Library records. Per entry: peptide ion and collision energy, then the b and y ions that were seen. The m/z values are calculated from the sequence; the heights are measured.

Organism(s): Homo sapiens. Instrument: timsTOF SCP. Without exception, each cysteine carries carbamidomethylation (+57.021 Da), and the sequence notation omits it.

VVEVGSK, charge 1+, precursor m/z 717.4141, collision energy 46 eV
618.346/38 [y6]
519.277/62 [y5]
484.277/37 [b5]
427.255/48 [b4]
390.235/33 [y4]
328.187/51 [b3]
291.166/100 [y3]

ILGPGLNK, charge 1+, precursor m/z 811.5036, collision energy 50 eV
698.420/59 [y7]
665.398/85 [b7]
585.336/94 [y6]
528.314/100 [y5]
438.271/61 [b5]
431.261/66 [y4]

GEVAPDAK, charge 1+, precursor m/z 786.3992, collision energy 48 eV
729.378/34 [y7]
640.294/46 [b7]
569.257/46 [b6]
501.267/76 [y5]
454.230/52 [b5]
430.230/100 [y4]
357.177/62 [b4]
333.177/41 [y3]
286.140/91 [b3]
218.150/54 [y2]

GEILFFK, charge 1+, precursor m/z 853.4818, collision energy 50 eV
707.376/42 [b6]
667.418/62 [y5]
560.308/78 [b5]
554.334/76 [y4]
441.250/100 [y3]
413.239/69 [b4]
300.155/100 [b3]
294.181/63 [y2]

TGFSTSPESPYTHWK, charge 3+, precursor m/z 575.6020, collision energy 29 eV
1332.622/20 [y11]
1231.574/13 [y10]
1144.542/40 [y9]
1047.489/22 [y8]
918.447/52 [y7]
831.415/40 [y6]
812.376/51 [y14 2+]
807.352/14 [b8]
783.865/34 [y13 2+]
734.362/31 [y5]
710.331/100 [y12 2+]
678.309/29 [b7]
666.815/31 [y11 2+]
616.291/48 [y10 2+]
581.257/36 [b6]
572.775/55 [y9 2+]
571.299/23 [y4]
470.251/27 [y3]
459.727/32 [y7 2+]
416.211/61 [y6 2+]
393.177/28 [b4]
333.192/25 [y2]
286.153/28 [y4 2+]

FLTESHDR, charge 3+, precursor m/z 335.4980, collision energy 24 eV
744.327/60 [y6]
643.279/88 [y5]
514.237/81 [y4]
427.205/67 [y3]
372.667/60 [y6 2+]
322.143/100 [y5 2+]
290.146/93 [y2]
257.622/56 [y4 2+]

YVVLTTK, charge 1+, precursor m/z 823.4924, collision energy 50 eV
660.429/52 [y6]
576.339/21 [b5]
561.361/36 [y5]
475.292/48 [b4]
462.292/100 [y4]
362.207/56 [b3]
349.208/42 [y3]
263.139/67 [b2]
248.160/67 [y2]

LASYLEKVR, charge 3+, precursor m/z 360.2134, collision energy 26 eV
894.504/17 [y7]
807.472/14 [y6]
644.409/100 [y5]
531.325/38 [y4]
483.274/34 [y8 2+]
447.756/55 [y7 2+]
404.240/41 [y6 2+]
403.226/3 [b7 2+]

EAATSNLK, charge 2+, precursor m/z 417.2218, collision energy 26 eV
704.394/54 [y7]
633.357/51 [y6]
562.320/100 [y5]
461.272/96 [y4]
374.240/48 [y3]

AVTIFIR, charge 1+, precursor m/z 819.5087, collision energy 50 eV
649.403/19 [y5]
645.397/59 [b6]
548.355/100 [y4]
532.313/64 [b5]
435.271/73 [y3]
385.245/43 [b4]
288.203/74 [y2]
272.160/64 [b3]

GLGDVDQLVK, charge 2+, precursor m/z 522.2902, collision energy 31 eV
986.552/35 [y9]
873.468/100 [y8]
816.446/15 [y7]
798.399/22 [b8]
701.419/48 [y6]
602.351/28 [y5]
487.324/26 [y4]
359.265/30 [y3]
343.161/41 [b4]
246.181/33 [y2]

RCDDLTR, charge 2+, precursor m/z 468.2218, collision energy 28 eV
779.335/81 [y6]
761.325/91 [b6]
660.277/100 [b5]
619.305/72 [y5]
504.278/83 [y4]
432.166/88 [b3]
276.167/63 [y2]

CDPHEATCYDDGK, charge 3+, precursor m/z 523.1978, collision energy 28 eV
858.330/71 [y7]
811.304/56 [b7]
757.282/42 [y6]
646.764/80 [y11 2+]
639.219/40 [b5]
598.238/54 [y10 2+]
597.251/82 [y5]
434.188/61 [y4]
406.156/94 [b7 2+]
379.145/60 [y6 2+]
276.065/100 [b2]